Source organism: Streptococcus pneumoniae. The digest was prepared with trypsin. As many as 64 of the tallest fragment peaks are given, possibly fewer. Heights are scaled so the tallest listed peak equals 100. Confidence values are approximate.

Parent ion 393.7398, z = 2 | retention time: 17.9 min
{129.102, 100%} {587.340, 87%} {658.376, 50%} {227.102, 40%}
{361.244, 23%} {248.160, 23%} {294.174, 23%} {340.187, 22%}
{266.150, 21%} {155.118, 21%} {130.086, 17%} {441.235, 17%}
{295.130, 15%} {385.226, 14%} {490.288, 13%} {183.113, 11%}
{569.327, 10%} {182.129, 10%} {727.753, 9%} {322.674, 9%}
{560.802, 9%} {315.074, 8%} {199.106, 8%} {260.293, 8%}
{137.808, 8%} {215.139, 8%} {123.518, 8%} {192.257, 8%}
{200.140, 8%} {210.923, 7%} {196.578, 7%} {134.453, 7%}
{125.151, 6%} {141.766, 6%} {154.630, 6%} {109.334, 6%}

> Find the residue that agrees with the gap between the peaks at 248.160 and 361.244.
A difference of 113.084 is observed; it matches leucine or isoleucine (L/I), residue mass 113.084.

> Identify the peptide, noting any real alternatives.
{"KAPELTK": "firm"}

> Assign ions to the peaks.
y1-H2O 129.10, y5 587.34, y6 658.38, int(PE) 227.10, y3 361.24, y2 248.16, y5²⁺ 294.17, int(PEL) 340.19, y1-NH3 130.09, int(PELT) 441.24, prec-NH3²⁺ 385.23, y4 490.29, b2-NH3 183.11, y5-H2O 569.33, b2-H2O 182.13, int(PE-CO) 199.11, int(LT) 215.14, b2 200.14

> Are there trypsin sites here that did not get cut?
Number missed: 1, directly after K1.

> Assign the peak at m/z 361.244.
For m/z 361.244, the assignment is y3: the last 3 residues (LTK), charge 1+.